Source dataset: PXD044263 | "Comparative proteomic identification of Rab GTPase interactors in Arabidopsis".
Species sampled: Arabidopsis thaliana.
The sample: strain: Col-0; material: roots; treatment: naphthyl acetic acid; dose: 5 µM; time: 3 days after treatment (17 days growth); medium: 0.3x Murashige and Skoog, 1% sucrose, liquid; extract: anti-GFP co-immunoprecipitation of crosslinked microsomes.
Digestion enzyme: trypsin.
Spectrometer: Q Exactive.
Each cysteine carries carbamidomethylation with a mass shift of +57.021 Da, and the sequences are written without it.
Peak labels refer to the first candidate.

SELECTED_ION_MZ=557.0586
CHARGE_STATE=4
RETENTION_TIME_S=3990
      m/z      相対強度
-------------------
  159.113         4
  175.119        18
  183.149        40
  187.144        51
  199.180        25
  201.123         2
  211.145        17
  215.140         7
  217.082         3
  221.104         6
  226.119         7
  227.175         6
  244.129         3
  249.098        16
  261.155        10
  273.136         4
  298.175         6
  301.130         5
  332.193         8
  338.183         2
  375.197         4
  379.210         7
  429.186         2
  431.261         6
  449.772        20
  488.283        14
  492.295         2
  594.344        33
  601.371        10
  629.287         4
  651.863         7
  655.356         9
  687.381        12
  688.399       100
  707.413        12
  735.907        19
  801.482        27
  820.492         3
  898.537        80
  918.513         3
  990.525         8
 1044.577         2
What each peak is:
ion	m/z
y2 +NK	261.155
y3 +A	332.193
y4 +V	431.261
y6 +LY	707.413
y7 +L	820.492
y9 +SH	1044.577
b2 +LL	227.175
b4 +QH	492.295
b5 +Y	655.356
y2-NH3	244.129
a2	199.180
Top candidate: LLQHYPTTNISHLLYVANK, probable
Elemental formula: C103H161N27O28
Share of listed intensity explained: 14%
Cleavages seen: 9 of 18
Neutral mass: 2224.205 Da
Looks chimeric with: TIPLSIIAER (2+), giving y1 175.119, b2 215.140, y3 375.197, y4 488.283, y6 688.399, y7 801.482, y8 898.537